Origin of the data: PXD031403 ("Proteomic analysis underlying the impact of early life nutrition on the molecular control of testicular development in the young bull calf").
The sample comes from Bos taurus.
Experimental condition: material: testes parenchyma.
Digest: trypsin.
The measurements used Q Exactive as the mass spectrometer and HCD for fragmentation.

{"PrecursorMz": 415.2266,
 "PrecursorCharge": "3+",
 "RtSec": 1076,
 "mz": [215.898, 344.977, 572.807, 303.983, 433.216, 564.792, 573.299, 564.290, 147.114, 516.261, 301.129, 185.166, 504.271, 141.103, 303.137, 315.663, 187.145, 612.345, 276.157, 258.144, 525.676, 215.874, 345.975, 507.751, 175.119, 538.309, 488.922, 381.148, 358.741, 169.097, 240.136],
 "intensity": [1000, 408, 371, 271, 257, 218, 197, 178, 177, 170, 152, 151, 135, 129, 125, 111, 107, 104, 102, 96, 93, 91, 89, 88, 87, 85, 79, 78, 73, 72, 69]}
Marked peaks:
- y1+, 147.114
- a2+, 185.166
- y2-H2O+, 258.144
- y2+, 276.157
- y4+, 504.271
- y8-NH3++, 507.751
- y8++, 516.261
- y9-NH3++, 564.290
- y9-NH3++ 13C, 564.792
- y9++, 572.807
- b5+, 612.345
Rank 1: VLRNEQEVEK, confident
Molecular formula: C52H90N16O19
Calculated mass: 1242.6568 Da
Precursor mass error: +0.9 ppm
Explained intensity: 33%
Bonds covered: 6 of 9
Source protein: DNA ligase (LIG3, F1MQY1)
Location: 456-465
Species: Bos taurus
Neutral mass: 1242.658 Da